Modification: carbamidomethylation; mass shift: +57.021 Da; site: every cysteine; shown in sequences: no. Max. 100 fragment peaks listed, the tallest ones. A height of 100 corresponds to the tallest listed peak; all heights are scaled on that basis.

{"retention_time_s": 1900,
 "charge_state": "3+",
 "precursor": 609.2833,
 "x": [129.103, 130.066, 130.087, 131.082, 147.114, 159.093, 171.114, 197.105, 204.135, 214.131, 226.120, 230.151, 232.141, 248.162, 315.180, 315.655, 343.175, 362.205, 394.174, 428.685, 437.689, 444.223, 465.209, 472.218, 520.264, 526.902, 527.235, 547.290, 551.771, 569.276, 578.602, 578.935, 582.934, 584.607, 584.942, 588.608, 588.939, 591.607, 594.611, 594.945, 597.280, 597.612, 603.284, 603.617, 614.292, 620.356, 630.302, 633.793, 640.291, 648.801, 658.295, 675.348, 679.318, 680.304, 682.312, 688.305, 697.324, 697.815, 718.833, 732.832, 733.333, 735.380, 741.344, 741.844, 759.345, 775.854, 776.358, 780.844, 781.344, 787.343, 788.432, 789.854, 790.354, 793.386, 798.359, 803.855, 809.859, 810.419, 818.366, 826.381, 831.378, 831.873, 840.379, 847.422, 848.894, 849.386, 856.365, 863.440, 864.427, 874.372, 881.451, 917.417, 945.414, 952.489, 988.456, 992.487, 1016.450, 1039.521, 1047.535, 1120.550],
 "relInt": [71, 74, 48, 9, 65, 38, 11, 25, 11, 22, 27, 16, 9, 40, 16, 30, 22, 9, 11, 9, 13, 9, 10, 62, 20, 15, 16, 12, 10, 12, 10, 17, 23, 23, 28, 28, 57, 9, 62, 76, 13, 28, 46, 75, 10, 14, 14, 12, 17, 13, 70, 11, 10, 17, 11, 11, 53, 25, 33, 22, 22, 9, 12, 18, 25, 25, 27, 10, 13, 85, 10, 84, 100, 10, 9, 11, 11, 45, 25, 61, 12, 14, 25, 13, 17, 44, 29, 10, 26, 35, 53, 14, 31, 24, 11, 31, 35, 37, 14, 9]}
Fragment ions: none made
Leading candidate: no confident match
Observed mass: 1824.828 Da

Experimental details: The peptides come from proteins digested with trypsin. Mass spectrometer Orbitrap Exploris 480, fragmentation HCD.